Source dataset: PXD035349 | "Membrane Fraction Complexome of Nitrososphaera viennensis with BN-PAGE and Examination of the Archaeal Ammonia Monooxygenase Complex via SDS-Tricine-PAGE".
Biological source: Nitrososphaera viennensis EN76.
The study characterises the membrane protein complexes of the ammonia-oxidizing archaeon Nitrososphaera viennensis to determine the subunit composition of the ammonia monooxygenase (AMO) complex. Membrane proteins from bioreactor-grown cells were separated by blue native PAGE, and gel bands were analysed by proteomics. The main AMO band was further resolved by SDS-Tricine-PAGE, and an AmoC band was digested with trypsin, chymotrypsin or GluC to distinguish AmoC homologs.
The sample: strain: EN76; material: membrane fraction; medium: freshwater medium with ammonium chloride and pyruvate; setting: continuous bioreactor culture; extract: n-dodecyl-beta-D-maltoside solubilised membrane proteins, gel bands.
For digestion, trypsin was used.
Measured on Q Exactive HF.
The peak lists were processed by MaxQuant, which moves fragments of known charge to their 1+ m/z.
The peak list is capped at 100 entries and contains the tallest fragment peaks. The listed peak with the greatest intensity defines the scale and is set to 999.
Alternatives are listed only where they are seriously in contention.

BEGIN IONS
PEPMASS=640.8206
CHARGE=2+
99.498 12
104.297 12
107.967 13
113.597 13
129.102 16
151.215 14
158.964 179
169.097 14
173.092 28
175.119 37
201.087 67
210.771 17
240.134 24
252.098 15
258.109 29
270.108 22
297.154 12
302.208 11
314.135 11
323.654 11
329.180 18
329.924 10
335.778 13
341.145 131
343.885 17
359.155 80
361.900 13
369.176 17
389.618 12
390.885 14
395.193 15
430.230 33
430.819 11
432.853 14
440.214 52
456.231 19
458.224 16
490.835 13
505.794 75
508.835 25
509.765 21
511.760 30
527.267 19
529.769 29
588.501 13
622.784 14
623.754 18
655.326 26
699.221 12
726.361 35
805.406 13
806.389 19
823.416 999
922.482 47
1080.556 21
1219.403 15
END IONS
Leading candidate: AEGTVPAQAGSHR 99%
Modified residues: none; Calculated mass: 1279.6269 Da; Precursor mass error: -0.2 ppm; Bond coverage: 9 of 12; Taxon: Nitrososphaera viennensis; Measured neutral mass: 1279.627 Da; Residues whose order the peaks leave open: A1-E2, G10-H12
Matched peaks: 823.416 is y(8), 341.145 is b(4)-H2O, 359.155 is b(4), 201.087 is b(2), 440.214 is b(5)-H2O, 922.482 is y(9), 175.119 is y(1), 726.361 is y(7), 430.230 is a(5), 258.109 is b(3), 173.092 is a(2), 655.326 is y(6), 1080.556 is y(11), 456.231 is y(4), 527.267 is y(5), 806.389 is y(8)-NH3, 458.224 is b(5), 169.097 is internal PA, 805.406 is y(8)-H2O, 297.154 is internal PAQ